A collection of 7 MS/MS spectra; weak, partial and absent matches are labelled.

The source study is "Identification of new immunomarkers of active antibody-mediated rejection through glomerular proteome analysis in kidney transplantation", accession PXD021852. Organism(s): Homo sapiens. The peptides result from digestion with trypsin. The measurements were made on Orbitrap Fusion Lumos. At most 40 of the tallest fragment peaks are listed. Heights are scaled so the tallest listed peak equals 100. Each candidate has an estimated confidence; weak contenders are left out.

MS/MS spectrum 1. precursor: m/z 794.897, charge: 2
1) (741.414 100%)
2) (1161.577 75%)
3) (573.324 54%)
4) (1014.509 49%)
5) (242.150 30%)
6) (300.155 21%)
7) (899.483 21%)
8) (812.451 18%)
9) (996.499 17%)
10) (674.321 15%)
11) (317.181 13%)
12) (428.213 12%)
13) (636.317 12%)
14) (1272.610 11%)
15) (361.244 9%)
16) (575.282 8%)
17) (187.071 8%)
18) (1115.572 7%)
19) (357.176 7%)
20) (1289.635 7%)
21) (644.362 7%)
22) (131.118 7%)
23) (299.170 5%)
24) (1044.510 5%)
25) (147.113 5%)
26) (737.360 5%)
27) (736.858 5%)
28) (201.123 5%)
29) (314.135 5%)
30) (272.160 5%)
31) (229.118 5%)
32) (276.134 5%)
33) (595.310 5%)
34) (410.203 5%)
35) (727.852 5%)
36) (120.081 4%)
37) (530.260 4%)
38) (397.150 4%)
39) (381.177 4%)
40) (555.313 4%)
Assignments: immonium F = 120.081, y1 = 147.113, b2 = 187.071, internal DL-CO = 201.123, internal DL = 229.118, internal LQ = 242.150, a3 = 272.160, internal QF = 276.134, b3 = 300.155, internal PDT = 314.135, internal DLQ = 357.176, y3 = 361.244, internal PAPD = 381.177, b4-H2O = 410.203, b4 = 428.213, y5-H2O = 555.313, y5 = 573.324, b5 = 575.282, internal PAPDTL = 595.310, y12-H2O^2 = 636.317, y6 = 644.362, y7 = 741.414, y8 = 812.451, y9 = 899.483, y10-H2O = 996.499, y10 = 1014.509, y11 = 1161.577, y12-NH3 = 1272.610, y12 = 1289.635
Top candidate: ADLQFS[Formyl]SAPAPDTLK (0.90)
Formula: C70H109N17O25 | Backbone bonds with an ion: 11 of 14 | From protein: Collagen alpha-4(IV) chain (COL4A4, P53420) | Stretches of unproven order: A1-D2, P11-D12, T13-L14

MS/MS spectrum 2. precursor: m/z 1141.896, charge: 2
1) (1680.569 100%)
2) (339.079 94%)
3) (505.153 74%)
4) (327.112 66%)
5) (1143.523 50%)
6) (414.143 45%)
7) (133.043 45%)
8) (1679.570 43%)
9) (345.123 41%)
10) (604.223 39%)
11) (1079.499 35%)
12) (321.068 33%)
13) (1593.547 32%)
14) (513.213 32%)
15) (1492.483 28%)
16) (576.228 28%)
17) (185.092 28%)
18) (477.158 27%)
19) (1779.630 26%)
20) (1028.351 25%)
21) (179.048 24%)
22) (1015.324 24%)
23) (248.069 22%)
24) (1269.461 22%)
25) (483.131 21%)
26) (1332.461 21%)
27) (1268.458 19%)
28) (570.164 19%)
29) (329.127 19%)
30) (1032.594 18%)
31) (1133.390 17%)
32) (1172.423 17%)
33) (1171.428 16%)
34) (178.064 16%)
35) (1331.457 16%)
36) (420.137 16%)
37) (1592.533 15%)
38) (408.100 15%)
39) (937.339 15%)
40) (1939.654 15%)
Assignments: immonium C(cam) = 133.043, y1 = 179.048, b2 = 185.092, internal SC[Carbamidomethyl] = 248.069, y2-H2O = 321.068, b3-H2O = 327.112, y2 = 339.079, b3 = 345.123, y3-H2O = 408.100, internal C[Carbamidomethyl]C[Carbamidomethyl]V = 420.137, a4 = 477.158, y4 = 483.131, b4 = 505.153, y5 = 570.164, a5 = 576.228, b5 = 604.223, y9 = 1015.324, prec-NH3^2 = 1133.390, y10 = 1171.428, y10 M+1 = 1172.423, b10 = 1268.458, b10 M+1 = 1269.461, y11 = 1331.457, y11 M+1 = 1332.461, y13 = 1592.533, y14 = 1679.570
Top candidate: PSC[Carbamidomethyl]C[Carbamidomethyl]VSTC[Carbamidomethyl]C[Carbamidomethyl]RPTC[Carbamidomethyl]SSGSC[Carbamidomethyl]C[Carbamidomethyl] (0.99)
Formula: C81H135N29O34S7 | Backbone bonds with an ion: 12 of 18 | From protein: Keratin-associated protein 4-2 (KRTAP4-2, Q9BYR5) | Stretches of unproven order: P1-S2, T7-C8, P11-S14, G16-S17

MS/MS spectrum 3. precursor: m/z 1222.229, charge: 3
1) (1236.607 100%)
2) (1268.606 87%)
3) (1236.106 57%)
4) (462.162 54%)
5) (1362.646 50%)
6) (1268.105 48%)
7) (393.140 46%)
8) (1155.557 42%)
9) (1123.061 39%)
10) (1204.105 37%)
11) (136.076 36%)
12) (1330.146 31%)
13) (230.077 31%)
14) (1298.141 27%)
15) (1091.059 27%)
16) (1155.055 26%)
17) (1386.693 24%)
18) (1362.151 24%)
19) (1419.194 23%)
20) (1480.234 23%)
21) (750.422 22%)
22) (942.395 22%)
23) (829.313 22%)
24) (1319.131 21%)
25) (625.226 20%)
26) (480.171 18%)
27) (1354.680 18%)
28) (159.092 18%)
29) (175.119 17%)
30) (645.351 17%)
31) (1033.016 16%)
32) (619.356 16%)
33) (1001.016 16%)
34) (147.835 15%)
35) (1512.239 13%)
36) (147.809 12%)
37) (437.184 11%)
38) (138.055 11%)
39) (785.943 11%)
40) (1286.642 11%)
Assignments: nothing assigned
Top candidate: no reliable match

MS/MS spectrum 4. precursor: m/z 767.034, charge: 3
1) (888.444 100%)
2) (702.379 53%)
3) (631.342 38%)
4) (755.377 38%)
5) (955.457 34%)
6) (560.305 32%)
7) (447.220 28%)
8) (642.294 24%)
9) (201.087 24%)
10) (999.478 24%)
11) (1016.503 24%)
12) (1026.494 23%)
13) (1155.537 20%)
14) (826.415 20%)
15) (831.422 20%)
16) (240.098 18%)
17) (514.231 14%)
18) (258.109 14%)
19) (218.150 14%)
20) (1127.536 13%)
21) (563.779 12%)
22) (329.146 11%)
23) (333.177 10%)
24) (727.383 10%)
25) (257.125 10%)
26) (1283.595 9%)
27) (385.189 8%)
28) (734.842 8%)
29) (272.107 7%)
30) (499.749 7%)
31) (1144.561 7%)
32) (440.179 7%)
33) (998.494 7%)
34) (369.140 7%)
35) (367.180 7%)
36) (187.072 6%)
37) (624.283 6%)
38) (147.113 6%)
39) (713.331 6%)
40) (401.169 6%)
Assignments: y1 = 147.113, internal EG = 187.072, internal AE = 201.087, y2 = 218.150, internal EQ-H2O = 240.098, internal QQ = 257.125, internal EQ = 258.109, b2 = 272.107, internal AEQ = 329.146, y3 = 333.177, b3-H2O = 367.180, b3 = 385.189, internal AEAE = 401.169, y4 = 447.220, y10-H2O^2 = 499.749, b4 = 514.231, y5 = 560.305, y11-H2O^2 = 563.779, b6-H2O = 624.283, y6 = 631.342, b6 = 642.294, y7 = 702.379, a7 = 727.383, b14^2 = 734.842, b7 = 755.377, b8 = 826.415, y8 = 831.422, y9 = 888.444, b9 = 955.457, y10-H2O = 998.494, y10-NH3 = 999.478, y10 = 1016.503, b10 = 1026.494, y11-NH3 = 1127.536, y11 = 1144.561, b11 = 1155.537, b12 = 1283.595
Top candidate: C[Pyro-carbamidomethyl]KLEGAIAEAEQQGEAALNDAK (0.75)

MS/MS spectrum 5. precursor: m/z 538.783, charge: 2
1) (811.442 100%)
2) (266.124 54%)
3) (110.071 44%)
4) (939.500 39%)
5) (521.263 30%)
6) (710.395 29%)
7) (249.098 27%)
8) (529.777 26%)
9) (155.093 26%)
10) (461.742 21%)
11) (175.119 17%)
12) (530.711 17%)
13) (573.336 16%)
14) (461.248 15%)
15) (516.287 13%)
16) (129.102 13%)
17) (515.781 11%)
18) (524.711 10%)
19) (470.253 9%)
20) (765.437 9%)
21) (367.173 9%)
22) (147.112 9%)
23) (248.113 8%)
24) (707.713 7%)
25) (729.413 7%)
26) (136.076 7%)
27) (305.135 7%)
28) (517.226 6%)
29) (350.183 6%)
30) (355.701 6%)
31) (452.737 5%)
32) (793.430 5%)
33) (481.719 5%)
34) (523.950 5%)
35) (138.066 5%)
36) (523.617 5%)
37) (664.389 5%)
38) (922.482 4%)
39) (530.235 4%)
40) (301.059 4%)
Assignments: immonium H = 110.071, y1 = 175.119, b2-H2O = 248.113, b2-NH3 = 249.098, b2 = 266.124, y6^2 = 355.701, b3 = 367.173, y8-H2O^2 = 461.248, y8-NH3^2 = 461.742, y8^2 = 470.253, prec-H2O^2 = 529.777, y5 = 573.336, y6 = 710.395, y7-H2O = 793.430, y7 = 811.442, y8-NH3 = 922.482, y8 = 939.500
Top candidate: HQTHGS[Formyl]LLR (0.85)
Formula: C45H73N17O14 | Backbone bonds with an ion: 5 of 8 | From protein: Basement membrane-specific heparan sulfate proteoglycan core protein (HSPG2, P98160) | Stretches of unproven order: G5-L8

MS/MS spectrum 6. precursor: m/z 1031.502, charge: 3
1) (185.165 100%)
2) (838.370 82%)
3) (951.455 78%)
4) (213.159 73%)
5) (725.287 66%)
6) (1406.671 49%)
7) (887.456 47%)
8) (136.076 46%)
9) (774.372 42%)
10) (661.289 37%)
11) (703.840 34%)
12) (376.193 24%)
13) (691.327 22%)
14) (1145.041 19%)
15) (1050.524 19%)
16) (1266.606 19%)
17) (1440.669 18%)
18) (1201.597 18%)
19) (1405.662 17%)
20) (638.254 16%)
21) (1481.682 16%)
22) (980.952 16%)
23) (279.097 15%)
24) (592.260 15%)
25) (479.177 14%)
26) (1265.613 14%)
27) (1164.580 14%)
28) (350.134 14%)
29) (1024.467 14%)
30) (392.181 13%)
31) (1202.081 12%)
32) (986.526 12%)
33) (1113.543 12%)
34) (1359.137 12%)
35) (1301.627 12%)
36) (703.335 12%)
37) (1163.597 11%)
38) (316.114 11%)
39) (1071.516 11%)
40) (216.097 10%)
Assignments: immonium Y = 136.076, a2 = 185.165, b2 = 213.159, internal SQ = 216.097, internal YD = 279.097, internal DAE = 316.114, internal YDA = 350.134, y3 = 376.193, internal LYD = 392.181, internal YDAE = 479.177, y5 = 638.254, y6-CH4SO = 661.289, b6 = 691.327, y6 = 725.287, y7-CH4SO = 774.372, y7 = 838.370, y8-CH4SO = 887.456, y8 = 951.455, y17^2 = 980.952, y9-CH4SO = 986.526, y9 = 1050.524, b19^2 = 1071.516, y20^2 = 1145.041, y11 = 1265.613, y11 M+1 = 1266.606, b23^2 = 1301.627, b24^2 = 1359.137, y25^2 = 1440.669, y13 = 1481.682
Top candidate: VLYDAEISQIHQS[Formyl]VTDTNVILSM[Oxidation]DNSR (0.80)

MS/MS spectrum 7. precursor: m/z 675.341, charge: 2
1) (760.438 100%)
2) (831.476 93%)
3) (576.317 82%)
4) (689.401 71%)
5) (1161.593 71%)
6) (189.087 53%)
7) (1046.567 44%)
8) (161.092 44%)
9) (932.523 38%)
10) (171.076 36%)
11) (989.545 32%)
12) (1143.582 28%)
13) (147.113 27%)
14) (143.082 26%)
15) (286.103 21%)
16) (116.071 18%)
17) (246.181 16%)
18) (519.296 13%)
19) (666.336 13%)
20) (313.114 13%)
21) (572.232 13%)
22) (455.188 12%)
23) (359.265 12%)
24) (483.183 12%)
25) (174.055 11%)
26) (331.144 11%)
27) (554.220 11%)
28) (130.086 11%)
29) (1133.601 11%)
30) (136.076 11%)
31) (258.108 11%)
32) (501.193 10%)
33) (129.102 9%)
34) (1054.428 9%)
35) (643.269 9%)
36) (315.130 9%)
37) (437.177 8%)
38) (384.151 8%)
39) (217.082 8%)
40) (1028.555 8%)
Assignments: y1-H2O = 129.102, y1-NH3 = 130.086, internal AA = 143.082, y1 = 147.113, a2 = 161.092, b2-H2O = 171.076, b2 = 189.087, internal TS[Formyl] = 217.082, y2 = 246.181, b3-H2O = 286.103, internal LGC[Carbamidomethyl] = 331.144, y3 = 359.265, b6-H2O = 501.193, y4 = 519.296, b7-H2O = 572.232, y5 = 576.317, b8-H2O = 643.269, prec-H2O^2 = 666.336, y6 = 689.401, y7 = 760.438, y8 = 831.476, y9 = 932.523, y10 = 989.545, y11-H2O = 1028.555, y11 = 1046.567, y12-H2O = 1143.582, y12 = 1161.593
Top candidate: STS[Formyl]GGTAALGC[Carbamidomethyl]LVK (0.90)
Formula: C55H96N16O21S | Backbone bonds with an ion: 12 of 13 | Stretches of unproven order: S1-T2